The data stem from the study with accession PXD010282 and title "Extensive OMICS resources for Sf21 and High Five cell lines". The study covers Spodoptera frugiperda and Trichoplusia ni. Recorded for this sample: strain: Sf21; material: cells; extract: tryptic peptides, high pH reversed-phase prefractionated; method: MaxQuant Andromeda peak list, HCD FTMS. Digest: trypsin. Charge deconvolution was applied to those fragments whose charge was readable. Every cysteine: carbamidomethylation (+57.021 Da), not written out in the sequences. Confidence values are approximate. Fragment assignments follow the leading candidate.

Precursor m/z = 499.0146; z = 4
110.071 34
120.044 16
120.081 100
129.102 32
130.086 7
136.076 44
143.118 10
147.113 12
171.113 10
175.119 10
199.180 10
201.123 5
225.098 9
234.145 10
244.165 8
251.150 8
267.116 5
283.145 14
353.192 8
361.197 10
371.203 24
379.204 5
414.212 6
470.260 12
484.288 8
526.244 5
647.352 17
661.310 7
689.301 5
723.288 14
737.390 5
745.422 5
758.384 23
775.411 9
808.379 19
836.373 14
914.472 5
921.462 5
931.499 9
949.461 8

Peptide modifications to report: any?
Yep: oxidation on M3.

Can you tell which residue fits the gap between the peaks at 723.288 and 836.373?
The two peaks differ by 113.085; this matches leucine or isoleucine (L/I), residue mass 113.084.

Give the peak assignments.
y1 +K: 147.113
y2 +S: 234.145
y3 +H: 371.203
y4 +L: 484.288
y5 +Y: 647.352
y6 +Q: 775.411
y8 +GV: 931.499
b5: 723.288
b6 +I: 836.373
b7 +L: 949.461
y1-18: 129.102
y1-17: 130.086
y3-18: 353.192
y6-17: 758.384
y6-18^2: 379.204
y8-17: 914.472
a2: 283.145
a6: 808.379
a7: 921.462
LG-28 internal: 143.118
LG internal: 171.113
HS internal: 225.098
LH internal: 251.150
YLH internal: 414.212
M[Oxidation]HQI internal: 526.244
immonium H: 110.071
immonium F: 120.081
immonium Y: 136.076

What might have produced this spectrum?
FYM[Oxidation]HQILLGVQYLHSK
Confidence in the match: 99%

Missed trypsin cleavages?
Zero missed sites.